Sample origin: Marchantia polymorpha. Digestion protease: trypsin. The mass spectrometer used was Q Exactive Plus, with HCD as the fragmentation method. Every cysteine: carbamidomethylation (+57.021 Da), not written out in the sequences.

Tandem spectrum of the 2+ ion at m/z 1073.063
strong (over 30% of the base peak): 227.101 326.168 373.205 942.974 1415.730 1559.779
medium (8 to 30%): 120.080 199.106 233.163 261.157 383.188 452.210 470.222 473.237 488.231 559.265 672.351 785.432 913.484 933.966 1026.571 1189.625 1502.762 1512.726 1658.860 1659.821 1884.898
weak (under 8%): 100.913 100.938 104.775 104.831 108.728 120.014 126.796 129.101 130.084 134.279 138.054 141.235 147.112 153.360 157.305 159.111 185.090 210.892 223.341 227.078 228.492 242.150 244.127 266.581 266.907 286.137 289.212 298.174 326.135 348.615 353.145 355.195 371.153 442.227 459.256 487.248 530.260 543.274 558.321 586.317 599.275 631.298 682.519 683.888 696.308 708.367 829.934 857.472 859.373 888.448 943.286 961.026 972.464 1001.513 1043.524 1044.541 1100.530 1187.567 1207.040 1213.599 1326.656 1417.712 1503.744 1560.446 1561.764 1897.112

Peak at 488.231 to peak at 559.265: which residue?
Observed difference: 71.034. Matching residue: alanine (A). Residue mass: 71.037.

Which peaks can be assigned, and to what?
m/z 147.112: y1+
m/z 373.205: y3+
m/z 488.231: y4+
m/z 559.265: y5+
m/z 672.351: y6+
m/z 785.432: y7+
m/z 913.484: y8+
m/z 1026.571: y9+
m/z 1189.625: y10+
m/z 1415.730: y12+
m/z 708.367: y12++
m/z 1502.762: y13+
m/z 1559.779: y14+
m/z 1658.860: y15+
m/z 829.934: y15++
m/z 942.974: y17++
m/z 261.157: b2+
m/z 487.248: b4+
m/z 586.317: b5+
m/z 129.101: y1-H2O+
m/z 130.084: y1-NH3+
m/z 355.195: y3-H2O+
m/z 470.222: y4-H2O+
m/z 933.966: y17-H2O++
m/z 233.163: a2+
m/z 459.256: a4+
m/z 558.321: a5+
m/z 185.090: int. SP
m/z 199.106: int. PE-CO
m/z 227.101: int. PE
m/z 242.150: int. LQ
m/z 244.127: int. VGS
m/z 286.137: int. EVG
m/z 326.168: int. PEV
m/z 371.153: int. GSPE
m/z 383.188: int. PEVG
m/z 631.298: int. PEYLQ
m/z 120.080: immonium F

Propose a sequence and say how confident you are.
{"FIPEVGSPEYLQLIADPEK": 0.99}

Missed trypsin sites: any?
No, none.

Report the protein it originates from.
Lipoxygenase (AXG93_4776s1460, A0A176VTP0), residues 844 to 862.

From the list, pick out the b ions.
b2, b4 and b5.

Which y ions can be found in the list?
y1, y3, y4, y5, y6, y7, y8, y9, y10, y12, y13, y14, y15 and y17.